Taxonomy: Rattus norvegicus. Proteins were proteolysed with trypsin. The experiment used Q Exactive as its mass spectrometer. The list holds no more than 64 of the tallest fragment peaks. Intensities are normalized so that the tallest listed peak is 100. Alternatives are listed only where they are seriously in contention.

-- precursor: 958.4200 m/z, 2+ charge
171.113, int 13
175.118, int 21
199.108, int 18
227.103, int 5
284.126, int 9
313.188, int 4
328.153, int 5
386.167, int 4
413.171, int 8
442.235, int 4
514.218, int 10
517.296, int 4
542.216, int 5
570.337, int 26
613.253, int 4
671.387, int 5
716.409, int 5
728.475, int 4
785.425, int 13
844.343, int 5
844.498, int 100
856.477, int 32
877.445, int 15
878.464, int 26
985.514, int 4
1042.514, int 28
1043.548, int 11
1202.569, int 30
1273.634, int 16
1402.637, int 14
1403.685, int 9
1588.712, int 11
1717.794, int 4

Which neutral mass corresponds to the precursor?
The neutral mass is 1914.825 Da, from (m/z − 1.00728) × 2.

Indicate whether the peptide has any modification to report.
Yes, this peptide has carbamidomethylation on C8.

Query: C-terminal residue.
Arginine, i.e. R.

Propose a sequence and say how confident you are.
1. TPEGEEAC[+57.0215]GEANTPQAVR, probability 90%

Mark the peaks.
171.113 a2, 175.118 y1, 199.108 b2, 227.103 PE internal, 284.126 PEG internal, 328.153 b3, 413.171 PEGE internal, 514.218 b5, 542.216 PEGEE internal, 570.337 y5, 613.253 PEGEEA internal, 671.387 y6, 785.425 y7, 856.477 y8, 985.514 y9, 1042.514 y10, 1202.569 y11, 1402.637 y13, 1588.712 y15